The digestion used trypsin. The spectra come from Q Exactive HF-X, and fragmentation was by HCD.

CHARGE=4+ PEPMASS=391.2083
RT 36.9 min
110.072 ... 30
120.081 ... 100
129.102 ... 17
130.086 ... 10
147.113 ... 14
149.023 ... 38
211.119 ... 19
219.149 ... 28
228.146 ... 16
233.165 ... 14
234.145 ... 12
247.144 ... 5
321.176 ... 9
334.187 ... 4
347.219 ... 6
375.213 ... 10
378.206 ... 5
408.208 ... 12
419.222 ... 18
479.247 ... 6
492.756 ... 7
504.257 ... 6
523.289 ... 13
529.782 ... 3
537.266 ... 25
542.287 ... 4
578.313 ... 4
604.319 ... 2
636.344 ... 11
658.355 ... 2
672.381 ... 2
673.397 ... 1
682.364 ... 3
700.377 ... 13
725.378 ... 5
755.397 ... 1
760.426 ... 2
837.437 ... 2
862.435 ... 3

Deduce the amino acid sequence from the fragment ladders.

Taking the precursor at m/z 391.2083 with its charge of 4+, we get a neutral mass of 1560.804 Da.

Reading from the C-terminal end, the y series starts at water plus a proton (19.018):
y1 147.113: +128.095 = K
y2 234.145: +87.032 = S
y3 321.176: +87.031 = S
y4 408.208: +87.032 = S
y5 479.247: +71.039 = A
y6 578.313: +99.066 = V
y7 725.378: +147.065 = F
y8 862.435: +137.057 = H
Going from the last y ion to the whole peptide (MH+): 699.38 = an open gap

Reading from the N-terminal end, the b series starts at a proton (1.007):
b2 228.146: +227.139 = a gap that may be A + R, or L/I + N, or Q + V (this step gives no order)
b3 375.213: +147.067 = F
b4 504.257: +129.044 = E
b6 700.377: +196.120 = a gap that may be P + V (this step gives no order)
b7 837.437: +137.060 = H

Sequence with mass gaps: <227.139>FE<196.120>HFVASSSK.

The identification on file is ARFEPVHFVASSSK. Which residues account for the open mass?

227.139 = AR (calculated 227.138)
196.120 = PV (calculated 196.121)
Its calculated mass is 1560.805 Da, and the precursor gives 1560.804.

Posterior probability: 99%
Interpreted peaks: 110.072 imm. H; 120.081 imm. F; 129.102 y(1)-H2O; 130.086 y(1)-NH3; 147.113 y(1); 211.119 b(2)-NH3; 219.149 int(FV-CO); 228.146 b(2); 234.145 y(2); 247.144 int(FV); 321.176 y(3); 334.187 int(PVH); 347.219 a(3); 375.213 b(3); 408.208 y(4); 419.222 b(7) 2+; 479.247 y(5); 492.756 b(8) 2+; 504.257 b(4); 529.782 y(10) 2+; 542.287 b(9) 2+; 578.313 y(6); 672.381 a(6); 682.364 b(6)-H2O; 700.377 b(6); 725.378 y(7); 837.437 b(7); 862.435 y(8)